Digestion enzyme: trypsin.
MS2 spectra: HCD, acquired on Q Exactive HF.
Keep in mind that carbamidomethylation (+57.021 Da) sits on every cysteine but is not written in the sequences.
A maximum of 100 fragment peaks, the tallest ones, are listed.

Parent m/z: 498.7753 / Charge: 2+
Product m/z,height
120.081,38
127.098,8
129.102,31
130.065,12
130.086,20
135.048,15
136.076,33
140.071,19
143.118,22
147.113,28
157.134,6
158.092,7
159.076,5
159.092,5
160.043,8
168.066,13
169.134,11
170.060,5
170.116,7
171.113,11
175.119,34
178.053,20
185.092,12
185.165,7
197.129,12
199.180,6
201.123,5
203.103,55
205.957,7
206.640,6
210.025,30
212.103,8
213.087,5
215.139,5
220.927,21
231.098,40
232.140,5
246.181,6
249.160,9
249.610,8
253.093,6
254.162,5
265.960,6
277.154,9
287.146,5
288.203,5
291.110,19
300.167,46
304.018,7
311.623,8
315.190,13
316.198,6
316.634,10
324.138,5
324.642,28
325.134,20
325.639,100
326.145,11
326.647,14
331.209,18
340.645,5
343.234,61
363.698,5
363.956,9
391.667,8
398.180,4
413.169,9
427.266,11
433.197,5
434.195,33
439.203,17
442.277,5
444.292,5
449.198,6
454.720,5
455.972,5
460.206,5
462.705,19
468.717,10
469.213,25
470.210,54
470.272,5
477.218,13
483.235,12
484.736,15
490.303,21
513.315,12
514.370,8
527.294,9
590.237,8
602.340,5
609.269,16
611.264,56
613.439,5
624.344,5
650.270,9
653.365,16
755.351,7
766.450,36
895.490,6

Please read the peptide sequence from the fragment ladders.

The neutral mass of the precursor (m/z 498.7753, 2+) is 995.536 Da.

Start at 19.018 (water plus a proton) and follow the y series from the C-terminus:
y1 147.113: +128.095 = K
y2 246.181: +99.068 = V
y3 343.234: +97.053 = P
y4 490.303: +147.069 = F
y5 653.365: +163.062 = Y
y6 766.450: +113.085 = L/I
y7 895.490: +129.040 = E
Step from the last y ion to MH+: 101.05 = T

So the match is TELYFPVK, and its mass works out to 995.533 Da. Caveat: nothing in these steps tells L from I.

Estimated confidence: 0.99
Peak labels:
147.113: y1 +K
246.181: y2 +V
343.234: y3 +P
490.303: y4 +F
653.365: y5 +Y
766.450: y6 +L
895.490: y7 +E
231.098: b2 +TE
129.102: y1-H2O
130.086: y1-NH3
213.087: b2-H2O
203.103: a2
120.081: imm. F
136.076: imm. Y